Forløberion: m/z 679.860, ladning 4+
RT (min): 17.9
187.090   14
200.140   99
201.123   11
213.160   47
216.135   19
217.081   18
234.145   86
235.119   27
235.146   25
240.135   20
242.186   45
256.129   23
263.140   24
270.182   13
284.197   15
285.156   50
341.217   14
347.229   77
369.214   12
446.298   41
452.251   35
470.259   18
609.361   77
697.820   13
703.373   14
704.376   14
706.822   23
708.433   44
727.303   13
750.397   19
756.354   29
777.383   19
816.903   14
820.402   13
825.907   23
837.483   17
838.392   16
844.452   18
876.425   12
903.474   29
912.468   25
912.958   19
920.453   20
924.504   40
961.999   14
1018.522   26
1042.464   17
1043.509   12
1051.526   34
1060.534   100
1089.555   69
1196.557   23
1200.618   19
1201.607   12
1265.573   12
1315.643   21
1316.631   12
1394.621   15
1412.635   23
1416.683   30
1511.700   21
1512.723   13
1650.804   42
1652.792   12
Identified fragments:
1060.534	y19^2
200.140	internal AK
234.145	y2
347.229	y3
609.361	y5
285.156	b3
213.160	internal VL
708.433	y6
1650.804	y14
446.298	y4
924.504	y8
452.251	b5-NH3
1051.526	y19-H2O^2
1416.683	y12
235.119	internal PH
235.146	internal VY-CO
263.140	internal VY
256.129	internal PGT
825.907	y14^2
1315.643	y11
216.135	y2-H2O
1200.618	y10
777.383	y13^2
750.397	b15-NH3^2
470.259	internal PGTIT
844.452	y23^3
217.081	internal TD
284.197	internal VLA
341.217	internal QVL
816.903	y14-H2O^2
727.303	internal PHTDFE
369.214	internal PGTI
876.425	y15^2
201.123	internal LS
Candidate: GQVLAKPGTITPHTDFESEVYVLSK (99%)
PTMs: none
Intensity explained: 66%
Cleavages seen: 15 of 24
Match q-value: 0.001
Order not fixed by the main ion series: G1-Q2, L4-K6, P7-I10, F16-E17, S18-E19, S24-K25

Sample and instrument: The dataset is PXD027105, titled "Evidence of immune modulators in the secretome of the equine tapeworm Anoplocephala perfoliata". Conditions of this sample: organism: Anoplocephala perfoliata; material: excretory-secretory products (culture supernatant of adult worms); medium: supplemented DMEM; time: 5 h in vitro maintenance. Protease for the digest: trypsin. Acquisition was done on Q Exactive HF.